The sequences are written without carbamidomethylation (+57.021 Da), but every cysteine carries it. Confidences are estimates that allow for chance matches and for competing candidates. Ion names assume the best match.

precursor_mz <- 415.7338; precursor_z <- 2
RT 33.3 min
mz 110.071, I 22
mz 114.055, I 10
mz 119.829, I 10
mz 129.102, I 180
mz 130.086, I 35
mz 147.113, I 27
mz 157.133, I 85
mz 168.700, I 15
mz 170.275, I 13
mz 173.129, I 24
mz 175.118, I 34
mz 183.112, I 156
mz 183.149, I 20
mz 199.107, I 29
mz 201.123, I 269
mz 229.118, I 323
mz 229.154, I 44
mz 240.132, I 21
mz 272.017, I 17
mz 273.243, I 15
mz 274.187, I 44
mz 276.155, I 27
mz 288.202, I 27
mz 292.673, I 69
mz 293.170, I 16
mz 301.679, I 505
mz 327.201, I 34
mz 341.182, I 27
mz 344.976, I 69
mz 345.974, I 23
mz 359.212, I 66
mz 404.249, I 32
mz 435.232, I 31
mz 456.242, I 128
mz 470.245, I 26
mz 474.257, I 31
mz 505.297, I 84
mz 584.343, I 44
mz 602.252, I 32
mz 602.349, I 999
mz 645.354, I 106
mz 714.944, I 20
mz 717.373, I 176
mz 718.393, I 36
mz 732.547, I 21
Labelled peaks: 147.11 (y1) | 276.16 (y2) | 404.25 (y3) | 505.30 (y4) | 602.35 (y5) | 301.68 (y5++) | 717.37 (y6) | 229.12 (b2) | 129.10 (y1-H2O) | 130.09 (y1-NH3) | 584.34 (y5-H2O) | 292.67 (y5-H2O++) | 201.12 (a2) | 199.11 (internal PT) | 327.20 (internal PTK) | 456.24 (internal PTKE)
Proposed sequence: LDPTKEK
Match probability: 99%
Mass error: -1.8 ppm | From protein: 28S rRNA (cytosine(4447)-C(5))-methyltransferase (NOP2, P46087) | Residues: 5-11 | Taxon: Homo sapiens | Residues whose order the peaks leave open: none

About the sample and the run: The material is from Homo sapiens. The sample was digested using trypsin. Tandem mass spectra were obtained by HCD.